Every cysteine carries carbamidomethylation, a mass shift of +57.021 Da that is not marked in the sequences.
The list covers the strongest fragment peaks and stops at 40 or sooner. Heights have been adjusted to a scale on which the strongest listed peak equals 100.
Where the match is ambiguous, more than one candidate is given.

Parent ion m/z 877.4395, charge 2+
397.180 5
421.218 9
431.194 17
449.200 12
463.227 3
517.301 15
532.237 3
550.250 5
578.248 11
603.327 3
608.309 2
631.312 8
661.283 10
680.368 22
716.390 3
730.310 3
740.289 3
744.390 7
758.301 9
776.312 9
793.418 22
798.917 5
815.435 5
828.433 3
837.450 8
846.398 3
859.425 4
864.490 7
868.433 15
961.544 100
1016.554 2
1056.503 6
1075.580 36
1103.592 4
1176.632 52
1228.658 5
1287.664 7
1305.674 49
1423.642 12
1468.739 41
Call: EK[+27.9949]YETNPALYGELAK 45%; [+27.9949]-EKYETNPALYGELAK 45%
Neutral mass: 1752.864 Da
Fragment ions, assuming the first: b3-H2O (431.194), b3 (449.200), y5 (517.301), a4 (550.250), b4 (578.248), int(PALYGE) (631.312), b5-H2O (661.283), y6 (680.368), b6-NH3 (776.312), y8 (864.490), prec-H2O++ (868.433), y9 (961.544), b9-H2O (1056.503), y10 (1075.580), y11 (1176.632), y12-H2O (1287.664), y12 (1305.674), b12 (1423.642), y13 (1468.739)

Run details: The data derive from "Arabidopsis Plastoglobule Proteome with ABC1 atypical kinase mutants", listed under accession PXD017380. The biological source of the sample is Arabidopsis thaliana. Sample conditions: strain: Col-0; time: 2.5 weeks growth; medium: soil, 16 hour photoperiod. Proteins were digested with trypsin. Analysis was carried out on Q Exactive.